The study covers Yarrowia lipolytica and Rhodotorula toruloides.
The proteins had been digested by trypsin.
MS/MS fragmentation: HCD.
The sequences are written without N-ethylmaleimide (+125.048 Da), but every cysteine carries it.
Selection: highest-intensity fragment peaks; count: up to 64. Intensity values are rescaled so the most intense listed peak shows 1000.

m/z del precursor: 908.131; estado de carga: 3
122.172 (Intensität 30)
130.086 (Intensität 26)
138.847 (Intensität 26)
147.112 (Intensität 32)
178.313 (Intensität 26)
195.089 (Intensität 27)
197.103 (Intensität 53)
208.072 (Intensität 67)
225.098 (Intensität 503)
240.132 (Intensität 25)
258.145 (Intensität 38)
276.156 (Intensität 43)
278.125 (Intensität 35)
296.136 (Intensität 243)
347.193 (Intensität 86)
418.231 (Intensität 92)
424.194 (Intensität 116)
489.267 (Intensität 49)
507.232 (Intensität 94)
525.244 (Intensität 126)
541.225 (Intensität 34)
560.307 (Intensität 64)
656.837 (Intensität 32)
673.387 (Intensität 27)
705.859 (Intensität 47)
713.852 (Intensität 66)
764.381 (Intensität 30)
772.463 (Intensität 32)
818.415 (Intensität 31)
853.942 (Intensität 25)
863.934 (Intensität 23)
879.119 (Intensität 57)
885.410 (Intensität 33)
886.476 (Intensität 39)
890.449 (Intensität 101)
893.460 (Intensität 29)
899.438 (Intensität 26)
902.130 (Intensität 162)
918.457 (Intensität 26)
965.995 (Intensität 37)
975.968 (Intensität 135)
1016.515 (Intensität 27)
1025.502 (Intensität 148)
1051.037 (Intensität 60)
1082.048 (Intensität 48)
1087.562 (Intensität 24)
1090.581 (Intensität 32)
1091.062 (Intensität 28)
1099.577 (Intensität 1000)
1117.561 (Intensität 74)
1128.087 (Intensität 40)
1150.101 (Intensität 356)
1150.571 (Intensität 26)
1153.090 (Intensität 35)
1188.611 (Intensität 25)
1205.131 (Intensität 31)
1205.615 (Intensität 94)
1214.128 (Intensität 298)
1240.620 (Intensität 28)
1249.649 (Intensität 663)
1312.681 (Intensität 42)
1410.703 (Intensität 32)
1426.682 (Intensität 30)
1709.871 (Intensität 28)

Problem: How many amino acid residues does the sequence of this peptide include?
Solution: It contains 26 residues.

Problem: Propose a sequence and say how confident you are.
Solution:
1. SHAQTPGLTRPYTPQAEDVIAAAAEK | 0.99

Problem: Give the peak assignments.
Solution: 147.112 [y1]; 276.156 [y2]; 347.193 [y3]; 418.231 [y4]; 489.267 [y5]; 560.307 [y6]; 673.387 [y7]; 772.463 [y8]; 1016.515 [y10]; 1087.562 [y11]; 1312.681 [y13]; 656.837 [y13++]; 965.995 [y18++]; 1051.037 [y20++]; 1099.577 [y21++]; 1150.101 [y22++]; 1214.128 [y23++]; 1249.649 [y24++]; 879.119 [y25+++]; 225.098 [b2]; 296.136 [b3]; 424.194 [b4]; 525.244 [b5]; 893.460 [b9]; 1410.703 [b13]; 705.859 [b13++]; 818.415 [b15++]; 853.942 [b16++]; 918.457 [b17++]; 975.968 [b18++]; 1025.502 [b19++]; 1082.048 [b20++]; 1117.561 [b21++]; 1153.090 [b22++]; 1188.611 [b23++]; 130.086 [y1-NH3]; 258.145 [y2-H2O]; 1090.581 [y21-H2O++]; 1091.062 [y21-NH3++]; 1205.131 [y23-H2O++]; 1205.615 [y23-NH3++]; 278.125 [b3-H2O]; 507.232 [b5-H2O]; 197.103 [a2]; 902.130 [precursor-H2O+++]; 541.225 [PQAED internal]